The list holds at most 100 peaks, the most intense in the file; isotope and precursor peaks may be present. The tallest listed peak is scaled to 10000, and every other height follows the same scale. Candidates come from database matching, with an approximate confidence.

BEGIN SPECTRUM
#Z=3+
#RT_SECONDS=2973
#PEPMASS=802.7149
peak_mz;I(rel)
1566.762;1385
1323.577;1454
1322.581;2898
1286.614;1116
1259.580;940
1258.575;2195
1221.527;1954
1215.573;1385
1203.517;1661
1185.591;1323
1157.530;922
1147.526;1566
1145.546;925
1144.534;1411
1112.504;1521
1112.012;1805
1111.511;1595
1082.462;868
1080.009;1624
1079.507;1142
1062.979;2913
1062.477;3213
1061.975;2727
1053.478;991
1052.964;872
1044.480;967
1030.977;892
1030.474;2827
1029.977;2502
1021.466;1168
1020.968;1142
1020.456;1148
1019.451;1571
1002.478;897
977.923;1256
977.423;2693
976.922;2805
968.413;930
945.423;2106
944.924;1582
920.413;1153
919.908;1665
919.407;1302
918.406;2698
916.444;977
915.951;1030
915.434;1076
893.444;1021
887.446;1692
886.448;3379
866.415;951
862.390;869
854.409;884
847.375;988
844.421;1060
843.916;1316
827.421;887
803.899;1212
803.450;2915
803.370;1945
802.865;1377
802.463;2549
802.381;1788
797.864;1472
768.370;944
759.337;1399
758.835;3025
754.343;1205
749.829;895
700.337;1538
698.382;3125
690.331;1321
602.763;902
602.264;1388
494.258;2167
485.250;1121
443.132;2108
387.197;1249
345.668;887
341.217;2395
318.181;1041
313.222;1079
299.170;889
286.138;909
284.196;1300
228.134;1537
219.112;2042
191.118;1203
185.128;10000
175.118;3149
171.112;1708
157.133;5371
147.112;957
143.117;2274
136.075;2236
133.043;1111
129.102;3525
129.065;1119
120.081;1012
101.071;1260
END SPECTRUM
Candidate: IAVGIDNESGKTW(ox)TAM(ox)NTYFR (good, 90%)
Chemical formula: C105H160N28O35S
Mass error: -3.9 ppm
Matched intensity: 57%
Backbone bonds with an ion: 15 of 20
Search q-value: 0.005
Protein match: DELTA-actitoxin-Afr1a (B9W5G6)
Fragment matches: 175.12 (y1), 485.25 (y3), 700.34 (y5), 847.38 (y6), 918.41 (y7), 1019.45 (y8), 1221.53 (y9), 1322.58 (y10), 754.34 (y12^2+), 797.86 (y13^2+), 862.39 (y14^2+), 976.92 (y16^2+), 1061.98 (y18^2+), 1111.51 (y19^2+), 185.13 (b2), 284.20 (b3), 341.22 (b4), 1185.59 (b12), 854.41 (y7-CH4SO), 1157.53 (y9-CH4SO), 1203.52 (y9-H2O), 602.26 (y9-H2O^2+), 1258.58 (y10-CH4SO), 944.92 (y16-CH4SO^2+), 968.41 (y16-NH3^2+), 1029.98 (y18-CH4SO^2+), 1052.96 (y18-H2O^2+), 1079.51 (y19-CH4SO^2+), 157.13 (a2), 313.22 (a4), 228.13 (internal AVG), 286.14 (internal GID), 120.08 (Imm-F), 136.08 (Imm-Y), 602.76 (y9-H2O^2+ isotope), 919.41 (y7 isotope), 920.41 (y7 2nd isotope), 945.42 (y16-CH4SO^2+ isotope), 977.42 (y16^2+ isotope), 977.92 (y16^2+ 2nd isotope), 1020.46 (y8 isotope), 1021.47 (y8 2nd isotope), 1030.47 (y18-CH4SO^2+ isotope), 1030.98 (y18-CH4SO^2+ 2nd isotope), 1062.48 (y18^2+ isotope), 1062.98 (y18^2+ 2nd isotope), 1080.01 (y19-CH4SO^2+ isotope), 1112.01 (y19^2+ isotope), 1112.50 (y19^2+ 2nd isotope), 1259.58 (y10-CH4SO isotope), 1323.58 (y10 isotope)

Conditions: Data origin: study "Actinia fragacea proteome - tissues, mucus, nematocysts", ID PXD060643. The sample analysed here came from Actinia fragacea. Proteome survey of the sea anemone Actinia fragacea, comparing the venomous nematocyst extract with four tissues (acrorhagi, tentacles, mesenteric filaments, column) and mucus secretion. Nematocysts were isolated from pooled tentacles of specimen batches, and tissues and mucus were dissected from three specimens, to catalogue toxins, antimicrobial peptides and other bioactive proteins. Sample details: material: nematocysts; extract: SDT buffer protein extract, trypsin digest. The digest was prepared with trypsin. Source instrument: Q Exactive HF.